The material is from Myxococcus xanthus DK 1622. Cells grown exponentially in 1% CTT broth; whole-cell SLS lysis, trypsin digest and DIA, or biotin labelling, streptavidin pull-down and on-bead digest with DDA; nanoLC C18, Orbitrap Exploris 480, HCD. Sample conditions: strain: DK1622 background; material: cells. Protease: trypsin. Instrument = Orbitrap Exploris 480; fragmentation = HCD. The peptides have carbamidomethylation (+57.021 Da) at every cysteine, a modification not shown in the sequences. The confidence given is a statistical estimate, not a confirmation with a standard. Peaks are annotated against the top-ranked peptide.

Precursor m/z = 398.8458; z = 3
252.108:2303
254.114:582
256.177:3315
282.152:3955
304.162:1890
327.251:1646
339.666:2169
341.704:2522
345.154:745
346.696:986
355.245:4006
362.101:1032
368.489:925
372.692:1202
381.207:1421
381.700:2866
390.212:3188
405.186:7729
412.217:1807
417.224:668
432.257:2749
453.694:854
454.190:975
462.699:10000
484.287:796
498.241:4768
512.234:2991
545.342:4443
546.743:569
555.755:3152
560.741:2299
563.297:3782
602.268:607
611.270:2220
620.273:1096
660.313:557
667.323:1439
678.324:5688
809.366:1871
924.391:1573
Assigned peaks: y2 +ER at 304.162, y3 +K at 432.257, y4 +M at 563.297, y4(2+) at 282.152, y5 +D at 678.324, y5(2+) at 339.666, y6 +M at 809.366, y6(2+) at 405.186, y7 +D at 924.391, y7(2+) at 462.699, y8(2+) +V at 512.234, y5-18 at 660.313, y7-18(2+) at 453.694, y7-17(2+) at 454.190, y9-17(2+) at 560.741, b3-17 at 254.114, int(DMD) at 362.101
Proposed peptides:
- GNVDMDMKER, probability 0.99
Formula: C46H79N15O18S2; Calculated monoisotopic mass: 1193.5169 Da; Share of listed intensity explained: 52%; Measured neutral mass: 1193.516 Da; Stretches of unproven order: G1-N2, E9-R10